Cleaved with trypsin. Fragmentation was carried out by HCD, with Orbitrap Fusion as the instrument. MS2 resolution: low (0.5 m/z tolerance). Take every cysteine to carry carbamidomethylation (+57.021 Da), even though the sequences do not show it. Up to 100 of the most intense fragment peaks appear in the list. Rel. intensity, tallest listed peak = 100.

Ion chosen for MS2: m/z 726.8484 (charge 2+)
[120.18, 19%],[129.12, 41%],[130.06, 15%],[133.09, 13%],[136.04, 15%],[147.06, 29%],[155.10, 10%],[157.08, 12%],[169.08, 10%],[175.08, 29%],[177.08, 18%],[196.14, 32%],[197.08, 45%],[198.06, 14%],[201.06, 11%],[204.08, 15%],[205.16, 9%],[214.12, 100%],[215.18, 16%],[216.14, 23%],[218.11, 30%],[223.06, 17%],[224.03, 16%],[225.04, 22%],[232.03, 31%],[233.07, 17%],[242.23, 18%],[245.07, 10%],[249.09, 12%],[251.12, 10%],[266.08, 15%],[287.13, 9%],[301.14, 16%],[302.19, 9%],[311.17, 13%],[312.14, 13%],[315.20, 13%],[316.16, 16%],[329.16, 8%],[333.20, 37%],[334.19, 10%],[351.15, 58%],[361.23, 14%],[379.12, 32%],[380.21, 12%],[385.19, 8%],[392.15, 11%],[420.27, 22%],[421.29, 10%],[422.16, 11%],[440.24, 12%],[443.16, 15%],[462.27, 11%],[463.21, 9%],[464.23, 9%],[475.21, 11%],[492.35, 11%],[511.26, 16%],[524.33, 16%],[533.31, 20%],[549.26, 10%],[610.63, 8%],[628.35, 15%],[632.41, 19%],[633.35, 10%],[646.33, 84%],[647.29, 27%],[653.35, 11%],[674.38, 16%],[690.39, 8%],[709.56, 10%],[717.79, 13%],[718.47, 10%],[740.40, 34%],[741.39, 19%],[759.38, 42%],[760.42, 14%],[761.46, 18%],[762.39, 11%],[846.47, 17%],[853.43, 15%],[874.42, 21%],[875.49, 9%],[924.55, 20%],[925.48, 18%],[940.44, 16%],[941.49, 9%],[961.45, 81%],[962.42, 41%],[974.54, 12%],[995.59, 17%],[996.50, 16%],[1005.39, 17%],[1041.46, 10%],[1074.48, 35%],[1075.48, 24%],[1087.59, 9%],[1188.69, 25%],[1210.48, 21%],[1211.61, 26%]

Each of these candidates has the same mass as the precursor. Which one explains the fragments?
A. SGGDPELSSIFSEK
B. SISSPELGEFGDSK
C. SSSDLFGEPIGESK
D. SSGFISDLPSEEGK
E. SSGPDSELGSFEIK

Choose D, SSGFISDLPSEEGK.

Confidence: 99%
Assignments: 120.18 imm. F; 129.12 y1-H2O; 147.06 y1 or a2; 157.08 b2-H2O; 175.08 b2; 204.08 y2 or a3; 214.12 b3-H2O; 232.03 b3; 315.20 y3-H2O; 316.16 y3-NH3; 333.20 y3; 351.15 a4; 361.23 b4-H2O; 379.12 b4; 380.21 b4 iso1; 462.27 y4; 464.23 a5; 492.35 b5; 549.26 y5; 646.33 y6; 647.29 y6 iso1; 717.79 prec-H2O 2+; 759.38 y7; 760.42 y7 iso1; 874.42 y8; 875.49 y8 iso1; 961.45 y9; 962.42 y9 iso1; 1074.48 y10; 1075.48 y10 iso1